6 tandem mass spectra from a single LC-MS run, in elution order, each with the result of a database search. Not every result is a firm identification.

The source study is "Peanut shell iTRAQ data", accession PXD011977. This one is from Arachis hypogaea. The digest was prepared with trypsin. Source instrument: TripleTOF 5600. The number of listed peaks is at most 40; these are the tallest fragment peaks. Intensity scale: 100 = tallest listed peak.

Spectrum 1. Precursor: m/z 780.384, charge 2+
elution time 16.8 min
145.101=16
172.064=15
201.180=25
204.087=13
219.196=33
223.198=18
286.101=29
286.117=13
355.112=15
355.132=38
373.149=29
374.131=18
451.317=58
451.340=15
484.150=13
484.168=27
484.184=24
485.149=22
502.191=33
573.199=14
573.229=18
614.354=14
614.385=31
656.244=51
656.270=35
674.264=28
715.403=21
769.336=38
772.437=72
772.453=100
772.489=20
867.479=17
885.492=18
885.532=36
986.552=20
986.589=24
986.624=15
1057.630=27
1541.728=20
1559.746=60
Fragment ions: -
Top candidate: no peptide assigned

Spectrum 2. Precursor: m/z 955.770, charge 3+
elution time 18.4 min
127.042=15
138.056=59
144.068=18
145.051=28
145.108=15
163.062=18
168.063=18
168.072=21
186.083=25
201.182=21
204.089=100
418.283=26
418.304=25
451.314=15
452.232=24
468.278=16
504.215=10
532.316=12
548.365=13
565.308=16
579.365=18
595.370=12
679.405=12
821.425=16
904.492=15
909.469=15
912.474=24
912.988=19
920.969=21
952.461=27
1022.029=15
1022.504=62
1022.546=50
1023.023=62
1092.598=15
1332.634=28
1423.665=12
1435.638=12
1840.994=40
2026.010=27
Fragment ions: -
Top candidate: unidentified

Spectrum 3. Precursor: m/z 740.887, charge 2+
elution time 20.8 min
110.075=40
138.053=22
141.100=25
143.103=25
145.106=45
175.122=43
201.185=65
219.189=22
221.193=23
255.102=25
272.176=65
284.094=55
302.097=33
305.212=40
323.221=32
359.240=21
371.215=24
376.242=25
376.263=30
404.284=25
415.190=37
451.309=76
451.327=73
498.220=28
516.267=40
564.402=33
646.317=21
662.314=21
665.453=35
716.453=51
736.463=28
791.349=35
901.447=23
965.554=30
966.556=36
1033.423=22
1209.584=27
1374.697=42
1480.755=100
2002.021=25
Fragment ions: -
Top candidate: no reliable match

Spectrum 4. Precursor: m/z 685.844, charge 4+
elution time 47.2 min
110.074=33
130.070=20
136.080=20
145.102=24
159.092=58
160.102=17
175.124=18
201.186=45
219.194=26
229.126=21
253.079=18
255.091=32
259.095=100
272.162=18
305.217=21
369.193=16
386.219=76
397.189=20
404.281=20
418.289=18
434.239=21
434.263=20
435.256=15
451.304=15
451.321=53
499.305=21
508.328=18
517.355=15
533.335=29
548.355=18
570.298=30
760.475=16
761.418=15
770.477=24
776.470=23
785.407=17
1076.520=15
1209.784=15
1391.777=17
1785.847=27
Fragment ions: -
Top candidate: unknown

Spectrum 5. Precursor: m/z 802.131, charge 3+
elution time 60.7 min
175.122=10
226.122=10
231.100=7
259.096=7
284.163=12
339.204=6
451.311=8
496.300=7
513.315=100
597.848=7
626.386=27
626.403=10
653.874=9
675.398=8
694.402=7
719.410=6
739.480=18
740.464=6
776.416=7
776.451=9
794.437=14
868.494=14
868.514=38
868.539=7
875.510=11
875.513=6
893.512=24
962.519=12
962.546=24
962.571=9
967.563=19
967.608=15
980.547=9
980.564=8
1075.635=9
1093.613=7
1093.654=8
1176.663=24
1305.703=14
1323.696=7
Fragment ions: 175.122 y1, 513.315 y4, 626.403 y5, 739.480 y6, 868.514 y7, 967.608 y8, 893.512 b6, 980.564 b7, 1093.654 b8, 496.300 y4-NH3, 675.398 b4-H2O, 776.451 b5-H2O, 875.513 b6-H2O, 962.546 b7-H2O, 1075.635 b8-H2O, 1176.663 b9-H2O, 1305.703 b10-H2O, 226.122 int PQ, 231.100 int TE, 339.204 int LPQ
Top candidate: (itraq8)-STLSTVSLTELVELLPQLR at M+1
Confidence: fairly high
Close rivals: n/a
Backbone bonds with an ion: 9 of 18

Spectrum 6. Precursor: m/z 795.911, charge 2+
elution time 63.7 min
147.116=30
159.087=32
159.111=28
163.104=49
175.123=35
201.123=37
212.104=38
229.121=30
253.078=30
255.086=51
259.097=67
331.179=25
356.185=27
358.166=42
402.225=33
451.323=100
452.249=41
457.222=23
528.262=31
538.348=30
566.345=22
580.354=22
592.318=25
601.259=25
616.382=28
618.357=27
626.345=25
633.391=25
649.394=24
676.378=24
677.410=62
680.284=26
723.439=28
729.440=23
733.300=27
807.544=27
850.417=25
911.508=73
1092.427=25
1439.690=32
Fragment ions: -
Top candidate: no peptide assigned